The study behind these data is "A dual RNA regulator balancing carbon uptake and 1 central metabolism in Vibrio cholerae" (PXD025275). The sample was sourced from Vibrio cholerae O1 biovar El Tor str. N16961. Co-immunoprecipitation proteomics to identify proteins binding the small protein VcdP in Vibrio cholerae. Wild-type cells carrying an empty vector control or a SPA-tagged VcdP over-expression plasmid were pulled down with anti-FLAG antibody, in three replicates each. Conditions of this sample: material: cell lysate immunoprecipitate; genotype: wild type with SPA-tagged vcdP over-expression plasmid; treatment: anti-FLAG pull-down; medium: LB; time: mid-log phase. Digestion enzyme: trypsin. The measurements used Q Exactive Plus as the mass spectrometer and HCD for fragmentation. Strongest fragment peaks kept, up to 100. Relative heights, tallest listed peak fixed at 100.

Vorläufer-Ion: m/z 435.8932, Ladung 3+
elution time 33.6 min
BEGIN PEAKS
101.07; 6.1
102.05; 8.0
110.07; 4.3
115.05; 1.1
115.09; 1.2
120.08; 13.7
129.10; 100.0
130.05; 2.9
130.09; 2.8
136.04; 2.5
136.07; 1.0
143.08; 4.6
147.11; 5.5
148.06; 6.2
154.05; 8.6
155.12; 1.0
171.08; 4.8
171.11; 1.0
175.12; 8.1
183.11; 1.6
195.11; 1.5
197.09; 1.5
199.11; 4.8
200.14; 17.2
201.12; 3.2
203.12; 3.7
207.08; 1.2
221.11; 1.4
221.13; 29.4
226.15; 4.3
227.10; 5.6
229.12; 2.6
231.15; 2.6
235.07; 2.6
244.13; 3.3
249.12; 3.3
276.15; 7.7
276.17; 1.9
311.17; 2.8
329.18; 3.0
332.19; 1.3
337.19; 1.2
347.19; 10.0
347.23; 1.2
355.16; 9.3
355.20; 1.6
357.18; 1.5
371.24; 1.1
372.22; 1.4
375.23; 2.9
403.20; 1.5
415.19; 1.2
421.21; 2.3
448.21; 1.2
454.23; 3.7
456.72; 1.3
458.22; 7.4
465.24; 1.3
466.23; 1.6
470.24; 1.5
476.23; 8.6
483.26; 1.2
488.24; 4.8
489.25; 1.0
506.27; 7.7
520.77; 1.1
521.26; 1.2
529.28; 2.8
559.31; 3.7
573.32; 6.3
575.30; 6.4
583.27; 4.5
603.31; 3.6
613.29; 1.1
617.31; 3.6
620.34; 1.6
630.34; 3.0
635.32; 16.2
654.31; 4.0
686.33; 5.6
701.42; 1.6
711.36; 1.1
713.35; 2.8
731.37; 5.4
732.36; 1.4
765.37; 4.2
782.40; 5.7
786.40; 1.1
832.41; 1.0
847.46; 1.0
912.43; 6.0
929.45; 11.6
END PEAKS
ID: TFKPEQVEAKE
Match probability: 99%
Not ruled out: n/a
Error: -2.6 ppm; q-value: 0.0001; Protein match: Na(+)-translocating NADH-quinone reductase subunit D (nqrD, Q9X4Q6); Residues the ladder does not order: T1-F2
Fragment annotation: 101.07: imm Q, 102.05: imm E, 120.08: imm F, 130.05: y1-H2O+, 148.06: y1+, 221.13: a2+, 249.12: b2+, 276.15: y2+, 329.18: y3-H2O+, 337.19: int KPE-H2O, 347.19: y3+, 355.16: int PEQ, 355.20: int KPE, 357.18: int EQV, 454.23: int PEQV, 456.72: y8-NH3++, 458.22: y4-H2O+, 476.23: y4+, 483.26: int KPEQ, 520.77: y9-NH3++, 529.28: y9++, 575.30: y5+, 583.27: int PEQVE, 603.31: b5+, 654.31: int PEQVEA, 686.33: y6-NH3+, 713.35: b6-H2O+, 731.37: b6+, 832.41: y7+, 912.43: y8-NH3+, 929.45: y8+